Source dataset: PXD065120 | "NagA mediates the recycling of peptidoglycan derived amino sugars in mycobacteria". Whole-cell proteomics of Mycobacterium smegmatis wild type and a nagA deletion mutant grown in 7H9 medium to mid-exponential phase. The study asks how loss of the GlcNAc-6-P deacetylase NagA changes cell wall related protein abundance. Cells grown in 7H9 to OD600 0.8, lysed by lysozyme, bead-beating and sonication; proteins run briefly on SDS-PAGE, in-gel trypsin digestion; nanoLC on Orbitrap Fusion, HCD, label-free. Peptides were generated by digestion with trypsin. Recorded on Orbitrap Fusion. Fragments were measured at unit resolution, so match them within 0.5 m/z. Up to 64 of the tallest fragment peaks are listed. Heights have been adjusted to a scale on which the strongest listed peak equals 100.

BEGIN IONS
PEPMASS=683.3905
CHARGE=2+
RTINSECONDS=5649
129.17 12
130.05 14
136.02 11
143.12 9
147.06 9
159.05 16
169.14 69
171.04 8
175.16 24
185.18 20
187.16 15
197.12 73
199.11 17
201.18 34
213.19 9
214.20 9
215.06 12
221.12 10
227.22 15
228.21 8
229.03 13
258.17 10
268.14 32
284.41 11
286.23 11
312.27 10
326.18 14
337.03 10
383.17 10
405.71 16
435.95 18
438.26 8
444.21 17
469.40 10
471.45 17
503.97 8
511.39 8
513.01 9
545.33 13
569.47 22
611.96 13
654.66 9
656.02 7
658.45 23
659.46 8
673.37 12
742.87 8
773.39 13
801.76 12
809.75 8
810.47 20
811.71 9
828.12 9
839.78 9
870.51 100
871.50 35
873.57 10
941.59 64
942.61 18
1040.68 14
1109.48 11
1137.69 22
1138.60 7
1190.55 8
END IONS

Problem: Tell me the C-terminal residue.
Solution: Arginine, symbol R.

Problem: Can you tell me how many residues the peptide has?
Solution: Its length is 13 residues.

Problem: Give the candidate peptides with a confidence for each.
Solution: DIPVAPDITGLVR
How sure: 0.99

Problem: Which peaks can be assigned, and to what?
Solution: y1 (175.16) | a2 (201.18) | b2 (229.03) | b3 (326.18) | y8++ (435.95) | y4 (444.21) | y9++ (471.45) | y5 (545.33) | y11++ (569.47) | y6 (658.45) | y6 M+1 (659.46) | y7 (773.39) | y8 (870.51) | y8 M+1 (871.50) | y9 (941.59) | y9 M+1 (942.61) | y10 (1040.68) | y11 (1137.69) | y11 M+1 (1138.60)

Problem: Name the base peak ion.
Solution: The m/z 870.51 peak is y8, meaning the last 8 residues (PDITGLVR), charge 1+.

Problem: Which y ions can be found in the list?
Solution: y1, y4, y5, y6, y7, y8, y9, y10 and y11.

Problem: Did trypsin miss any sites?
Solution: Missed cleavages: none.

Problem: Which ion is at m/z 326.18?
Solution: What appears at m/z 326.18 is b3, namely the first 3 residues (DIP), charge 1+.